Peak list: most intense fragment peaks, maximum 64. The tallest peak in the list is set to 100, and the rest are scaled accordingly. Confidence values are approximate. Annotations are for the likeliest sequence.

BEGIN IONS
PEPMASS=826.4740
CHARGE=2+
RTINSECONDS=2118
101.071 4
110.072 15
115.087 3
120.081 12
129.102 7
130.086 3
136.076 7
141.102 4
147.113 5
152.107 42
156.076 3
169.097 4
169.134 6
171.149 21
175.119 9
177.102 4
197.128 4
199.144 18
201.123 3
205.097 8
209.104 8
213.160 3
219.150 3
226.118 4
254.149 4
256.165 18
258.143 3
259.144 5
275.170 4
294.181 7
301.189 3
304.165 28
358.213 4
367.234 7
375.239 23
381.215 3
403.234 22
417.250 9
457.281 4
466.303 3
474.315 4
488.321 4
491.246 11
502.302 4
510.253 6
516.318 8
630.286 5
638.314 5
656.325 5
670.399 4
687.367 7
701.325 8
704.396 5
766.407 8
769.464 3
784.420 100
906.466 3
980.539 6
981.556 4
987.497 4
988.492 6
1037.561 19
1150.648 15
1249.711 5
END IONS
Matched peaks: 147.11: y1+, 275.17: y2+, 491.25: y4+, 687.37: y6+, 784.42: y7+, 980.54: y8+, 1037.56: y9+, 1150.65: y10+, 1249.71: y11+, 199.14: b2+, 256.17: b3+, 403.23: b4+, 502.30: b5+, 129.10: y1-H2O+, 130.09: y1-NH3+, 258.14: y2-NH3+, 766.41: y7-H2O+, 171.15: a2+, 375.24: a4+, 169.13: internal-PV-CO, 177.10: internal-GF-CO, 197.13: internal-PV, 205.10: internal-GF, 213.16: internal-VL, 254.15: internal-GK[Crotonyl], 294.18: internal-K[Crotonyl]P, 304.17: internal-VGF, 367.23: internal-LGK[Crotonyl], 381.22: internal-PPVS, 417.25: internal-GFVL, 466.30: internal-VLGK[Crotonyl], 510.25: internal-PPVSE, 638.31: internal-PPVSEQ, 101.07: imm. Q, 120.08: imm. F
Peptide call: VVGFVLGK[Crotonyl]PPVSEQK [0.99]
Elemental formula: C78H126N18O21
Calculated monoisotopic mass: 1650.9345 Da
Precursor error: -0.6 ppm
Order taken from the database: P10-V11, S12-E13

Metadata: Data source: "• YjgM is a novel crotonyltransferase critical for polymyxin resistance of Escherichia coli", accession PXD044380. Sample species: Escherichia coli. Sample details: material: whole-cell protein; genotype: wild type; extract: crotonyl-lysine peptide enrichment. The protease used was trypsin. Which instrument and fragmentation? Q Exactive and HCD.